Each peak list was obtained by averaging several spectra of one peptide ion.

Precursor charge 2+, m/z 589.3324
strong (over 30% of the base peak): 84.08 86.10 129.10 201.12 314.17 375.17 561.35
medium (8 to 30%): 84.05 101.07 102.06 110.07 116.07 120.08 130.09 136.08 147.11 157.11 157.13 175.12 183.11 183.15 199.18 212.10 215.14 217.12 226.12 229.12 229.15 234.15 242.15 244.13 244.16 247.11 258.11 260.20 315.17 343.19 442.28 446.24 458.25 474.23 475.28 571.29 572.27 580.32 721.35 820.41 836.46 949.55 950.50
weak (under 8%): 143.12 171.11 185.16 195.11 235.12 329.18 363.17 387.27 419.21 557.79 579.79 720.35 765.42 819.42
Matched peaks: immonium L/I (86.10) | y1-H2O (129.10) | a2 (201.12) | immonium K-NH3 (84.08) | y1 (147.11) | y1-NH3 (130.09) | b2 (229.12) | immonium Y (136.08) | y8 (949.55) | immonium E-H2O (84.05) | y7 (836.46) | a1 (102.06) | y8^2 (475.28) | y2 (260.20) | y6 (765.42)
Peptide call: EVLAYRDALK
Confidence: 99%
Modifications: none
Calculated mass: 1176.6503 Da
Share of listed intensity explained: 38%
Organism: Escherichia coli
Order not fixed by the main ion series: E1-V2, Y5-A8

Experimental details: The sample was obtained from Escherichia coli. Fragment ions were generated by HCD.